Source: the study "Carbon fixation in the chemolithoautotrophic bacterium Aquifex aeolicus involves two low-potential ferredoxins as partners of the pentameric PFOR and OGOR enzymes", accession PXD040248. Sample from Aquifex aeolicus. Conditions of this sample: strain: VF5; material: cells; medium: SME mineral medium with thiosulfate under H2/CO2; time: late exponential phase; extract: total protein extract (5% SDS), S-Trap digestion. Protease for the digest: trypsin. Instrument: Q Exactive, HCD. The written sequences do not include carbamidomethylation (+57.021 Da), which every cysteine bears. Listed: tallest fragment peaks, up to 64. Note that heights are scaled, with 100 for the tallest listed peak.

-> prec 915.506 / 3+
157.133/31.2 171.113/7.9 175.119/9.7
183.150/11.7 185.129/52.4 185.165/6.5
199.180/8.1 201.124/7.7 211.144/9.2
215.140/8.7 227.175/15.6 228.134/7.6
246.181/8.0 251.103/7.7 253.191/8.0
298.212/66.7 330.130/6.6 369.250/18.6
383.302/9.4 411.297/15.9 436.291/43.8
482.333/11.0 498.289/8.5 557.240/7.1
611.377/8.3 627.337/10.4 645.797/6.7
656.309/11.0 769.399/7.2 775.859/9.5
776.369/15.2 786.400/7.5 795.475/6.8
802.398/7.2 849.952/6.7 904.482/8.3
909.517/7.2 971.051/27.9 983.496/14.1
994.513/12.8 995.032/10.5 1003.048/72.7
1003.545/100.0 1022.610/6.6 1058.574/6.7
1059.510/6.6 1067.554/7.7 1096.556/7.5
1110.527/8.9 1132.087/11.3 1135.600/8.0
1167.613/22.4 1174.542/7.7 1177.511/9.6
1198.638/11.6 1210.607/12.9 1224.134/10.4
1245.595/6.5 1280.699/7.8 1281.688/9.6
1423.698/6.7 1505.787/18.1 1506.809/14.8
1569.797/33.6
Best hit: AILLAEEPPLKPYVNINFM[Oxidation]SEIVK
Certainty: 0.90
Modified residues: oxidation on M19; Chemical formula: C128H206N28O36S; Matched intensity: 68%; Backbone bonds with an ion: 11 of 23; Protein match: Phosphate-specific transport system accessory protein PhoU homolog (phoU, O67053); Location: 102-125
Assignments:
1003.545 b18-NH3 2+
1003.048 y17 2+
298.212 b3
185.129 b2
436.291 internal PPLK
1569.797 y13
157.133 a2
971.051 y17-CH4SO 2+
1167.613 y20 2+
411.297 b4
227.175 internal IL
983.496 y8
1210.607 y10
994.513 y17-NH3 2+
183.150 internal PL-CO
1132.087 y19 2+
482.333 b5
1224.134 y21 2+
383.302 a4
211.144 internal PL
611.377 b6
199.180 internal IL-CO
246.181 y2
1135.600 y20-CH4SO 2+
1280.699 y22 2+
1067.554 y18 2+
228.134 internal NI
1096.556 y9
1058.574 y18-H2O 2+
330.130 internal AEE